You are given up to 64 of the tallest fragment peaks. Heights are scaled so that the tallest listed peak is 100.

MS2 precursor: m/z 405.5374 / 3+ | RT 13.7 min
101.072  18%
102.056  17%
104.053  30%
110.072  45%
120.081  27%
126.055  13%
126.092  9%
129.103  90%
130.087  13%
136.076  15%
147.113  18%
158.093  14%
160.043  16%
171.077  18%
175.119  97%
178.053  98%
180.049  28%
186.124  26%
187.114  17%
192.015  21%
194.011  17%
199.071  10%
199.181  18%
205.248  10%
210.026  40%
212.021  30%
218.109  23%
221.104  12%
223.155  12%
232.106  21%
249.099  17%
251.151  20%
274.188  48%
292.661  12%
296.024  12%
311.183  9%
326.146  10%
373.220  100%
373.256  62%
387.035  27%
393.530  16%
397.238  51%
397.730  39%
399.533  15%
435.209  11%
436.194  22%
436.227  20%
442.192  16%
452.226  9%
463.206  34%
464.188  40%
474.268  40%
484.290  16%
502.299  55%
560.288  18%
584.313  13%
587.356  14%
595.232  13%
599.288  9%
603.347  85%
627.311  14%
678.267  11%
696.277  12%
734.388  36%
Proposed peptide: QSQHMTEVVR
ID confidence: 99%
Close rivals: n/a
Explained intensity: 40%
Backbone bonds with an ion: 7 of 9
Observed mass: 1213.590 Da
Residues whose order the peaks leave open: Q1-Q3
Peaks accounted for:
| m/z | ion |
|---|---|
| 175.119 | y1 +R |
| 274.188 | y2 +V |
| 373.256 | y3 +V |
| 502.299 | y4 +E |
| 603.347 | y5 +T |
| 734.388 | y6 +M |
| 436.227 | y7(2+) +H |
| 158.093 | y1-NH3 |
| 484.290 | y4-H2O |
| 199.071 | b2-NH3 |
| 326.146 | b3-H2O |
| 463.206 | b4-H2O |
| 464.188 | b4-NH3 |
| 232.106 | b4-H2O(2+) |
| 595.232 | b5-NH3 |
| 696.277 | b6-NH3 |
| 101.072 | a1 |
| 399.533 | parent-H2O(3+) |
| 102.056 | E immonium |
| 104.053 | M immonium |
| 110.072 | H immonium |

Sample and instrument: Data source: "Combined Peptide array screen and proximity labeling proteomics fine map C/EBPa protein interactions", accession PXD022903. The material is from Homo sapiens. Recorded for this sample: strain: NB4; material: cells; extract: neutravidin pulldown of biotinylated proteins; method: BioID, label-free DDA, Q Exactive HF-X. Enzyme: trypsin. Fragmentation technique: HCD.